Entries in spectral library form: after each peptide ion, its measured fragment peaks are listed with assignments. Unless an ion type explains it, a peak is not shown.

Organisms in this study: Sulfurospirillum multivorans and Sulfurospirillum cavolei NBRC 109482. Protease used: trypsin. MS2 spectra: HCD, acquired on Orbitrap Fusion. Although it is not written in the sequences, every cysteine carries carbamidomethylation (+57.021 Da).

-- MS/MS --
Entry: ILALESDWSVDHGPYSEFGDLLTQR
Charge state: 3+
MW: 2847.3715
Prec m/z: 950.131
110.0713 | 7 <H immonium>
120.0807 | 23 <F immonium>
136.0756 | 14 <Y immonium>
157.1333 | 11 <internal-LA-CO>
175.1188 | 13 <y(1)>
185.1281 | 27 <internal-LA>
199.1804 | 78 <a(2)>
215.1388 | 7 <internal-LT>
227.1753 | 74 <b(2)>
243.1342 | 11 <internal-LE>
298.2122 | 70 <b(3)>
314.1710 | 13 <internal-ALE>
404.2256 | 10 <y(3)>
427.2550 | 17 <internal-LALE>
517.3098 | 8 <y(4)>
630.3945 | 19 <y(5)>
745.4208 | 8 <y(6)>
802.4428 | 18 <y(7)>
810.3940 | 13 <y(14)²⁺>
867.9088 | 6 <y(15)²⁺>
868.4045 | 7 <y(15)²⁺ 13C>
960.9575 | 11 <y(17)²⁺>
961.4601 | 15 <y(17)²⁺ 13C>
1053.9987 | 15 <y(18)²⁺>
1054.4977 | 29 <y(18)²⁺ 13C>
1111.5104 | 8 <y(19)²⁺>
1155.0262 | 33 <y(20)²⁺>
1211.0446 | 14 <y(21)-NH3²⁺>
1219.5464 | 33 <y(21)²⁺>
1276.0919 | 26 <y(22)²⁺>
1303.1071 | 15 <y(23)-NH3²⁺>
1311.6121 | 41 <y(23)²⁺>
1312.1113 | 100 <y(23)²⁺ 13C>
1359.1379 | 6 <y(24)-H2O²⁺>
1425.7048 | 9 <y(12)>
1426.7042 | 13 <y(12) 13C>
1482.7214 | 14 <y(13)>
1483.7230 | 15 <y(13) 13C>
P(correct): 99%